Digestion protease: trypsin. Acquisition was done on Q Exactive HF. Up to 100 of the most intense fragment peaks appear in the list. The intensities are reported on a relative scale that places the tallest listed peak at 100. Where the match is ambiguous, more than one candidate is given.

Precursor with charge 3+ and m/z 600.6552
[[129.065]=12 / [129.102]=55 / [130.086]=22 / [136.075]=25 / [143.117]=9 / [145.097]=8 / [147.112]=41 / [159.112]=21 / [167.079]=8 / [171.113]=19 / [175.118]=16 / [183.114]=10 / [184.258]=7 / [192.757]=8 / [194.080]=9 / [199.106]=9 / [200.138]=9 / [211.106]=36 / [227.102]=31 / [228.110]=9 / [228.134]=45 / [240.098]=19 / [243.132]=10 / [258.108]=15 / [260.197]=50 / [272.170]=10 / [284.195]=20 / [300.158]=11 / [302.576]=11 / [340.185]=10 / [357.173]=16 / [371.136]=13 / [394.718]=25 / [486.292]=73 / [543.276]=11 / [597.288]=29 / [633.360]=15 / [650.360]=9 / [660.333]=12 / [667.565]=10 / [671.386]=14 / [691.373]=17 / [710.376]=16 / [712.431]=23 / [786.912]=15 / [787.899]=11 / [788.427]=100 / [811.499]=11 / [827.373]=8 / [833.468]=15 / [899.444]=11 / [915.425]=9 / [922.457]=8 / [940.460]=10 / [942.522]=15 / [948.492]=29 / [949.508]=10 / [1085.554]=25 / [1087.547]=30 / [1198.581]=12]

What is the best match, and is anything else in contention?
VQTATTLHDSLFPEIK
Conf.: confident, 99%

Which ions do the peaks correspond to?
129.102 = y1-H2O+ | 130.086 = y1-NH3+ | 147.112 = y1+ | 200.138 = a2+ | 211.106 = b2-NH3+ | 228.134 = b2+ | 260.197 = y2+ | 340.185 = int. PEI | 486.292 = y4+ | 543.276 = y9++ | 633.360 = y5+ | 650.360 = y11++ | 786.912 = y14++ | 833.468 = y7+ | 948.492 = y8+ | 1085.554 = y9+

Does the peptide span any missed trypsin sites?
None were missed.

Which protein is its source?
Uncharacterized protein (ASPBRDRAFT_119451, A0A1L9USW0), residues 726 to 741.

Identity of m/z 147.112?
That peak, m/z 147.112, is y1+: the last residue (K), charge 1+.